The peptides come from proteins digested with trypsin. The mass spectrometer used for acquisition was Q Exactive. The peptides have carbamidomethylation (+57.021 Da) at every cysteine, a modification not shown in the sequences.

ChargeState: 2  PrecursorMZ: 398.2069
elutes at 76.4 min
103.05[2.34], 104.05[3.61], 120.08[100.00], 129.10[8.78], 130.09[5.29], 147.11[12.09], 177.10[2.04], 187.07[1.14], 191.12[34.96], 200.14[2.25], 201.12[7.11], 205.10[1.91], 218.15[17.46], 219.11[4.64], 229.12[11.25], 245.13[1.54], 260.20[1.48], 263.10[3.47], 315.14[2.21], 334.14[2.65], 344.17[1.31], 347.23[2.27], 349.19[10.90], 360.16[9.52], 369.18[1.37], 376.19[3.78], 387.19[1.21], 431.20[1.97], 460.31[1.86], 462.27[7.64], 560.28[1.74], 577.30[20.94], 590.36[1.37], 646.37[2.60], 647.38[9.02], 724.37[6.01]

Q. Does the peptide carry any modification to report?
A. None to report.

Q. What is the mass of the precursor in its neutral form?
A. Result 794.399 Da; calc: (m/z − 1.00728) × 2.

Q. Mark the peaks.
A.
- 147.11: y1 +K
- 218.15: y2 +A
- 349.19: y3 +M
- 462.27: y4 +L
- 577.30: y5 +D
- 724.37: y6 +F
- 219.11: b2 +AF
- 334.14: b3 +D
- 129.10: y1-H2O
- 130.09: y1-NH3
- 200.14: y2-H2O
- 201.12: y2-NH3
- 560.28: y5-NH3
- 191.12: a2
- 229.12: DL internal
- 245.13: LM internal
- 263.10: FD internal
- 360.16: DLM internal
- 376.19: FDL internal
- 431.20: DLMA internal
- 104.05: immonium M
- 120.08: immonium F

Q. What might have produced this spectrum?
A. AFDLMAK
Match confidence: firm